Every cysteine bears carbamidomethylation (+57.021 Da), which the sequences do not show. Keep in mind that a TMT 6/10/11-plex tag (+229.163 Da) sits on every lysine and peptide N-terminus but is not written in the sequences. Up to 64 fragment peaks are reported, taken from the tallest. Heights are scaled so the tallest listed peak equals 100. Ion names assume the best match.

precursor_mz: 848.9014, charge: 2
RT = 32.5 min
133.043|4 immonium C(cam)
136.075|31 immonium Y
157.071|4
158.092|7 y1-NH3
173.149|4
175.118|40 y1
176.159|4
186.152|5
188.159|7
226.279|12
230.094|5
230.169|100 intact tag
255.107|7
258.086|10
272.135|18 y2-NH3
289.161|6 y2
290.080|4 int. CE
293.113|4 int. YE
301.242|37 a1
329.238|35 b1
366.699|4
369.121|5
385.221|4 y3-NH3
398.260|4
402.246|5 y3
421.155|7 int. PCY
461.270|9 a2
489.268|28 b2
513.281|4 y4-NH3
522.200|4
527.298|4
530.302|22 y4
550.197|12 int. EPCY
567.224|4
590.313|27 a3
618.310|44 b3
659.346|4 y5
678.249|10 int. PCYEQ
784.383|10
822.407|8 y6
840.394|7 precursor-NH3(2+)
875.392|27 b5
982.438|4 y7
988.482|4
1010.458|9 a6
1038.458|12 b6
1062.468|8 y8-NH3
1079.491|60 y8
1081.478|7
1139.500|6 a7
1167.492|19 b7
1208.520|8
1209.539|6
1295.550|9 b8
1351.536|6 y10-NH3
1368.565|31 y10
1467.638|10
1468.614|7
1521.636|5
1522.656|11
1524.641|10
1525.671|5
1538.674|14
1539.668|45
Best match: VCEPCYEQLNR
Estimated confidence: confident, 99%
Modified residues: only the fixed ones
Calculated monoisotopic mass: 1695.7912 Da
Bonds covered: 10 of 10

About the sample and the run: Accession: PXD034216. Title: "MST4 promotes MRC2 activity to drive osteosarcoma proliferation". Organism(s): Homo sapiens. The sample: strain: SaOS-2; material: osteosarcoma cells; tmt mix: MST4 overexpression and empty vector control, three replicates each. Digestion enzyme: trypsin. Mass spectrometer Orbitrap Fusion, fragmentation HCD.